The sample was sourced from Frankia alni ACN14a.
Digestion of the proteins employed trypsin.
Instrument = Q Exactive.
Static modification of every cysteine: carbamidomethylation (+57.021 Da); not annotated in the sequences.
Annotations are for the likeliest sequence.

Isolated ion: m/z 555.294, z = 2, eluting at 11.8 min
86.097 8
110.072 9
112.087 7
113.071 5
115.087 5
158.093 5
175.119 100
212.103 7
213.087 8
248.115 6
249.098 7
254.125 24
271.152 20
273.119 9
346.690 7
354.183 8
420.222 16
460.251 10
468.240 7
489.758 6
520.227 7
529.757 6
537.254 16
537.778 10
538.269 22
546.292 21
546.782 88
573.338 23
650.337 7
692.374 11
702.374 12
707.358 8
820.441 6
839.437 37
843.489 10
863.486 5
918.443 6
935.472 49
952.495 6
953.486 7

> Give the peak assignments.
86.097,imm. L/I
110.072,imm. H
112.087,imm. R-NH3
158.093,y1-NH3
175.119,y1
254.125,b2-NH3
271.152,b2
273.119,y2-NH3
354.183,b6²⁺
420.222,y7²⁺
460.251,y4
468.240,b8²⁺
489.758,y8-NH3²⁺
520.227,b4-NH3
537.254,b4
546.292,p-H2O²⁺
546.782,p-NH3²⁺
573.338,y5
650.337,b5
702.374,y6
707.358,b6
820.441,b7
839.437,y7
918.443,b8-NH3
935.472,b8

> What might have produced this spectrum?
NRHEIGIDR (0.99)

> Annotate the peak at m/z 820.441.
m/z 820.441 is identified as b7, representing the first 7 residues (NRHEIGI), charge 1+.

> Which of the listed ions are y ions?
y1, y4, y5, y6 and y7.

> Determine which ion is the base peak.
m/z 175.119, ion y1, the last residue (R), charge 1+.

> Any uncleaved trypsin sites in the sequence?
1, namely after R2.